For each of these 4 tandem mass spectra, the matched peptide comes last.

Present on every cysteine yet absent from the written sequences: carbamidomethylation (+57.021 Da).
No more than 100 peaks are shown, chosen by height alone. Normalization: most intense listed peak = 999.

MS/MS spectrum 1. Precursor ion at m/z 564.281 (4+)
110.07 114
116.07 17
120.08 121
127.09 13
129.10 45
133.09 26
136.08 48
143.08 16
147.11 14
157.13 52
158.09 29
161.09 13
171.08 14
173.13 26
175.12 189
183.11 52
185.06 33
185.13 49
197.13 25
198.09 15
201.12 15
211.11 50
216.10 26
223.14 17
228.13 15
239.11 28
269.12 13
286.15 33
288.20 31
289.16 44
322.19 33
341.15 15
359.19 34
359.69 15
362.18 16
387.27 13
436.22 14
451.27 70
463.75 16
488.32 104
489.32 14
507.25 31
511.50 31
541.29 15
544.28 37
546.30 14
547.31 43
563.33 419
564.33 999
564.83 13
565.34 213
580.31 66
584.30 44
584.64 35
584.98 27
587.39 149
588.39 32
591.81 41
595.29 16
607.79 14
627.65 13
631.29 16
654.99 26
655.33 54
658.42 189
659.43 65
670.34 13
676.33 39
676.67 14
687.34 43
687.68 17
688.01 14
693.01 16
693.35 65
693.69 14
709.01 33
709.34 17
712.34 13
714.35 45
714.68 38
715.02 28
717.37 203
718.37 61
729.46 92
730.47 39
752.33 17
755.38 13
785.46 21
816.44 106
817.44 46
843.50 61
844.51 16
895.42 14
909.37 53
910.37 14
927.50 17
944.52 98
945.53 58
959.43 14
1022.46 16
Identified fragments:
* 175.12 = y1 +R
* 288.20 = y2 +L
* 451.27 = y3 +Y
* 580.31 = y4 +E
* 717.37 = y5 +H
* 359.19 = y5^2+
* 816.44 = y6 +V
* 541.29 = y8^2+ +HQ
* 591.81 = y9^2+ +T
* 584.30 = y14^3+
* 676.33 = y16^3+ +M[Oxidation]E
* 714.35 = y17^3+ +N
* 228.13 = b2 +LN
* 158.09 = y1-17
* 463.75 = y7-18^2+
* 211.11 = b2-17
* 110.07 = imm(H)
* 136.08 = imm(Y)
* 359.69 = y5^2+ M+1
* 584.64 = y14^3+ M+1
* 584.98 = y14^3+ M+2
* 676.67 = y16^3+ M+1
* 714.68 = y17^3+ M+1
* 715.02 = y17^3+ M+2
* 718.37 = y5 M+1
* 817.44 = y6 M+1
Best candidate: LNM[Oxidation]ESRPVETHQVHEYLR
Confidence: near certain, 99%

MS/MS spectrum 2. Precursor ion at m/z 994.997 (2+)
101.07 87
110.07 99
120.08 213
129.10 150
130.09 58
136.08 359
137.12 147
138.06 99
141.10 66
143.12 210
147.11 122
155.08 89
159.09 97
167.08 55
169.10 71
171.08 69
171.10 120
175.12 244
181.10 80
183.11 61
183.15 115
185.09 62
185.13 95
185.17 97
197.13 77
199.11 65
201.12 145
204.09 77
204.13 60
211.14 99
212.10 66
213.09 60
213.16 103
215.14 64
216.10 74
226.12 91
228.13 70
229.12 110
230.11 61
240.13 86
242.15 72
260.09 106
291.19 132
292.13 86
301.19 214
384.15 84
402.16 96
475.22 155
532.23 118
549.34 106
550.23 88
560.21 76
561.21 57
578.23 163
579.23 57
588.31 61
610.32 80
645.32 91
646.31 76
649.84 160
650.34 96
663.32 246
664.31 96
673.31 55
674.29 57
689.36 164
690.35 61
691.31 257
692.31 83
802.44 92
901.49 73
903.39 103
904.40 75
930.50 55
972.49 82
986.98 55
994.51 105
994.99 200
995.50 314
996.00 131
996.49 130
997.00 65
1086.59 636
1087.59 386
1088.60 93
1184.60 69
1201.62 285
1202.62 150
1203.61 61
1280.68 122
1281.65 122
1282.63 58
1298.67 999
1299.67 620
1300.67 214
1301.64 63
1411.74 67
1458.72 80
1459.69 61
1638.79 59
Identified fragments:
* 175.12 = y1 +R
* 475.22 = y4 +GNE
* 588.31 = y5 +I
* 689.36 = y6 +T
* 802.44 = y7 +I
* 1086.59 = y10 +GQV
* 1201.62 = y11 +D
* 1298.67 = y12 +P
* 649.84 = y12^2+
* 1281.65 = y12-17
* 1282.63 = b11-18
* 610.32 = int(PDGQVI)
* 101.07 = imm(Q)
* 136.08 = imm(Y)
* 650.34 = y12^2+ M+1
* 690.35 = y6 M+1
* 1087.59 = y10 M+1
* 1088.60 = y10 M+2
* 1202.62 = y11 M+1
* 1299.67 = y12 M+1
* 1300.67 = y12 M+2
Best candidate: [Acetyl]-RSYELPDGQVITIGNER
Confidence: very likely, 90%

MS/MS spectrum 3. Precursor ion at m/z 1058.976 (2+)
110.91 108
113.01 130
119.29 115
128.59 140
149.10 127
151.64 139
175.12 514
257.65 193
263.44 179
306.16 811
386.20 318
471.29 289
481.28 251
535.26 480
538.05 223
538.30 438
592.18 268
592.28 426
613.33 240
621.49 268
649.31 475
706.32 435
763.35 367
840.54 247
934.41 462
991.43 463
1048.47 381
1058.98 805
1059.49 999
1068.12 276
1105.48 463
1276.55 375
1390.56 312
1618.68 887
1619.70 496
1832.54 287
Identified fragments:
* 175.12 = y1 +R
* 306.16 = y2 +M
* 535.26 = y5 +GTA
* 592.28 = y6 +G
* 649.31 = y7 +G
* 706.32 = y8 +G
* 763.35 = y9 +G
* 934.41 = y12 +GGG
* 991.43 = y13 +G
* 1048.47 = y14 +G
* 1105.48 = y15 +G
* 1276.55 = y18 +GGG
* 1618.68 = y24
* 613.33 = b8
* 481.28 = b6-18
* 538.30 = b7-18
* 1058.98 = parent^2+
* 1059.49 = parent^2+ M+1
Best candidate: GLISGAGGGGGGGGGGGGGGGGGGGGTAMR
Confidence: very likely, 90%

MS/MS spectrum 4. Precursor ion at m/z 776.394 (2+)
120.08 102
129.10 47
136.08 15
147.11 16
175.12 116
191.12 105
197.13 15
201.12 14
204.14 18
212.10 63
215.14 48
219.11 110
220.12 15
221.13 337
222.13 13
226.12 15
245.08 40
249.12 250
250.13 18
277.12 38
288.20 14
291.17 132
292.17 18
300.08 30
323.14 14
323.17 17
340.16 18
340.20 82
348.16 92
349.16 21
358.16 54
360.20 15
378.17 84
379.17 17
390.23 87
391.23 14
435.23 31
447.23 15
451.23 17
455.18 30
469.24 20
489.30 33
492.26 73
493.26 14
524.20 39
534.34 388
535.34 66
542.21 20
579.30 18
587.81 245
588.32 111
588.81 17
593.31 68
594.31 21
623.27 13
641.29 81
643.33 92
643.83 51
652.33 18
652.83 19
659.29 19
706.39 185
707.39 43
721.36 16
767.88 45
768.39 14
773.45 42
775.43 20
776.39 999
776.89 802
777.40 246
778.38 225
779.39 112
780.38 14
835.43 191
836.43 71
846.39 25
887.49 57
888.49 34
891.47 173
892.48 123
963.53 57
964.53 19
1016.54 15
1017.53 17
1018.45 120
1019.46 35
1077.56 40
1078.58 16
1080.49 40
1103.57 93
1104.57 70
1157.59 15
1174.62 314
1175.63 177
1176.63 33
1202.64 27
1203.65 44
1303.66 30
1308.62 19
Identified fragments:
* 175.12 = y1 +R
* 288.20 = y2 +L
* 534.34 = y4 +FV
* 706.39 = y6 +GD
* 835.43 = y7 +E
* 963.53 = y8 +K
* 1077.56 = y9 +N
* 1174.62 = y10 +P
* 587.81 = y10^2+
* 1303.66 = y11 +E
* 652.33 = y11^2+
* 249.12 = b2 +TF
* 378.17 = b3 +E
* 1018.45 = b9
* 1157.59 = y10-17
* 579.30 = y10-17^2+
* 643.33 = y11-18^2+
* 221.13 = a2
* 767.88 = parent-17^2+
* 776.39 = parent^2+
* 212.10 = int(PN)
* 277.12 = int(FE)
* 340.20 = int(PNK)
* 469.24 = int(EPNK)
* 641.29 = int(PNKEGD)
* 120.08 = imm(F)
* 222.13 = a2 M+1
* 250.13 = b2 M+1
* 379.17 = b3 M+1
* 535.34 = y4 M+1
* 588.32 = y10^2+ M+1
* 643.83 = y11-18^2+ M+1
* 652.83 = y11^2+ M+1
* 707.39 = y6 M+1
* 768.39 = parent-17^2+ M+1
* 776.89 = parent^2+ M+1
* 777.40 = parent^2+ M+2
* 836.43 = y7 M+1
* 964.53 = y8 M+1
* 1019.46 = b9 M+1
* 1175.63 = y10 M+1
* 1176.63 = y10 M+2
Best candidate: TFEPNKEGDFVLR
Confidence: near certain, 99%

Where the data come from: The sample analysed here came from Homo sapiens. Fragmentation: HCD.